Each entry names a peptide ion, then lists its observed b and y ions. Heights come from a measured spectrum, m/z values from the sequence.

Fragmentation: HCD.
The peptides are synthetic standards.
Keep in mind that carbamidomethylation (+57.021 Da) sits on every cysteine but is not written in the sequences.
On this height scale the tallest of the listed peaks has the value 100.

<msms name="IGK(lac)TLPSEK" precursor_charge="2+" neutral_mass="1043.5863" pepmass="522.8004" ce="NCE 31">
<Mz>147.113 171.113 276.155 287.166 293.184 363.187 371.229 437.748 460.240 472.277 573.324 585.361 674.372 769.445 874.488 898.488 931.509</Mz>
<rel_int>37 17 8 1 1 9 26 15 83 11 19 10 52 1 18 1 100</rel_int>
<annotation>"y1" "b2" "y2" "y5 2+" "b5 2+" "y3" "b3" "y7 2+" "y4" "b4" "y5" "b5" "y6" "b7" "y7" "b8" "y8"</annotation>
</msms>

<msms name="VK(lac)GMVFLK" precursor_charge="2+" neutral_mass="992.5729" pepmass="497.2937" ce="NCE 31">
<Mz>147.113 260.197 300.192 357.213 407.265 447.760 488.254 506.334 587.322 637.374 694.396 734.391 894.512</Mz>
<rel_int>100 50 26 6 25 25 79 10 8 5 86 2 54</rel_int>
<annotation>"y1" "y2" "b2" "b3" "y3" "y7 2+" "b4" "y4" "b5" "y5" "y6" "b6" "y7"</annotation>
</msms>

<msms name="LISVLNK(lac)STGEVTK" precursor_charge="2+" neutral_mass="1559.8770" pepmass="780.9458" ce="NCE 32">
<Mz>147.113 227.175 248.160 314.207 347.229 413.276 461.248 464.279 476.271 518.269 526.360 533.293 574.812 624.346 634.341 640.403 667.862 721.373 724.404 840.519 921.489 927.551 1035.532 1085.620 1148.616 1214.663 1247.684 1334.716 1414.779 1447.800</Mz>
<rel_int>25 93 32 42 20 29 8 1 10 12 5 23 15 2 29 2 1 78 3 10 46 1 87 1 100 2 18 87 1 4</rel_int>
<annotation>"y1" "b2" "y2" "b3" "y3" "b4" "y8 2+" "b8 2+" "y4" "y9 2+" "b5" "y5" "y10 2+" "y11 2+" "y6" "b6" "y12 2+" "y7" "y13 2+" "b7" "y8" "b8" "y9" "b10" "y10" "b11" "y11" "y12" "b13" "y13"</annotation>
</msms>

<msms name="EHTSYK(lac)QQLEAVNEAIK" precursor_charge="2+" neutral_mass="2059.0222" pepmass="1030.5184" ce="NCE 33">
<Mz>147.113 260.197 267.109 331.234 368.156 455.188 460.277 574.320 594.288 658.810 673.388 694.328 744.425 818.368 873.468 946.427 986.552 1074.485 1114.610 1187.569 1242.669 1316.612 1387.649 1442.785 1486.717 1692.880 1793.928</Mz>
<rel_int>26 19 100 15 26 12 8 28 5 11 13 6 23 25 26 14 16 13 13 9 14 14 12 15 10 10 10</rel_int>
<annotation>"y1" "y2" "b2" "y3" "b3" "b4" "y4" "y5" "b9 2+" "b10 2+" "y6" "b11 2+" "y7" "b6" "y8" "b7" "y9" "b8" "y10" "b9" "y11" "b10" "b11" "y12" "b12" "y14" "y15"</annotation>
</msms>

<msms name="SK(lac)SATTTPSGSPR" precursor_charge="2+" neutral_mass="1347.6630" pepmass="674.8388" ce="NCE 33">
<Mz>175.119 272.172 288.155 375.187 416.225 446.225 600.310 701.358 802.405 903.453 974.490 1061.522</Mz>
<rel_int>7 4 46 26 3 3 53 20 32 44 31 100</rel_int>
<annotation>"y1" "y2" "b2" "b3" "y4" "b4" "y6" "y7" "y8" "y9" "y10" "y11"</annotation>
</msms>

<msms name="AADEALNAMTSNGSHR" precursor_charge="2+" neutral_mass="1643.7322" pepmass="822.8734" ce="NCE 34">
<Mz>143.081 175.119 258.108 312.178 387.151 399.210 456.231 458.188 480.719 537.741 570.274 571.272 629.802 657.306 685.315 756.352 758.354 889.394 960.432 1074.474 1075.472 1187.559 1258.596 1387.638 1502.665</Mz>
<rel_int>10 21 27 6 29 3 8 23 2 2 8 6 2 23 4 7 48 65 58 100 42 47 19 3 3</rel_int>
<annotation>"b2" "y1" "b3" "y2" "b4" "y3" "y4" "b5" "y9 2+" "y10 2+" "y5" "b6" "y12 2+" "y6" "b7" "b8" "y7" "y8" "y9" "y10" "b11" "y11" "y12" "y13" "y14"</annotation>
</msms>

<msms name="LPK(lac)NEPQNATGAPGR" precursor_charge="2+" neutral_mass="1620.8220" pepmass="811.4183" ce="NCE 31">
<Mz>175.119 211.144 232.140 315.172 329.193 400.230 411.260 436.223 457.252 525.303 558.299 629.337 654.346 724.362 743.379 754.876 871.438 968.491 1064.537 1165.585 1211.576</Mz>
<rel_int>44 29 12 17 100 12 55 3 23 16 23 13 39 2 3 7 11 55 3 3 10</rel_int>
<annotation>"y1" "b2" "y2" "y7 2+" "y3" "y4" "b3" "y9 2+" "y5" "b4" "y6" "y7" "b5" "b14 2+" "y8" "y14 2+" "y9" "y10" "b9" "b10" "y12"</annotation>
</msms>

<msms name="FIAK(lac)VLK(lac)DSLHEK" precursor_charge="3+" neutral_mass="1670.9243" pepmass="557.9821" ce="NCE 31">
<Mz>147.113 207.111 261.160 276.155 307.169 332.197 413.214 464.740 521.282 530.308 532.313 570.817 613.330 630.366 631.381 670.875 698.895 706.393 728.357 928.473 944.582 1041.557 1140.626</Mz>
<rel_int>100 4 86 27 8 21 67 24 23 2 19 29 30 2 27 3 3 61 92 77 8 85 93</rel_int>
<annotation>"y1" "y3 2+" "b2" "y2" "y5 2+" "b3" "y3" "y7 2+" "y8 2+" "b8 2+" "b4" "y9 2+" "y5" "b10 2+" "b5" "y10 2+" "b11 2+" "y11 2+" "y6" "y7" "b7" "y8" "y9"</annotation>
</msms>

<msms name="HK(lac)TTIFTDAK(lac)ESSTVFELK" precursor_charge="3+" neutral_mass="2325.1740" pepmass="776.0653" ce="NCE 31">
<Mz>147.113 220.119 260.197 338.182 389.239 439.230 451.243 520.269 536.308 540.278 544.275 620.327 644.333 653.362 736.424 752.370 763.883 800.430 823.456 837.417 846.410 901.478 910.488 1016.505 1039.531 1087.542 1239.647 1287.658 1310.684 1425.711 1526.758 1673.827 1786.911</Mz>
<rel_int>75 4 61 83 32 5 14 9 92 23 14 13 9 95 23 13 3 35 68 4 8 26 100 31 94 55 22 9 7 7 2 1 1</rel_int>
<annotation>"y1" "b3 2+" "y2" "b2" "y3" "b3" "b7 2+" "y9 2+" "y4" "b4" "b9 2+" "y10 2+" "b10 2+" "b5" "y6" "b12 2+" "y13 2+" "b6" "y7" "y14 2+" "b14 2+" "b7" "y8" "b8" "y9" "b9" "y10" "b10" "y11" "y12" "y13" "y14" "y15"</annotation>
</msms>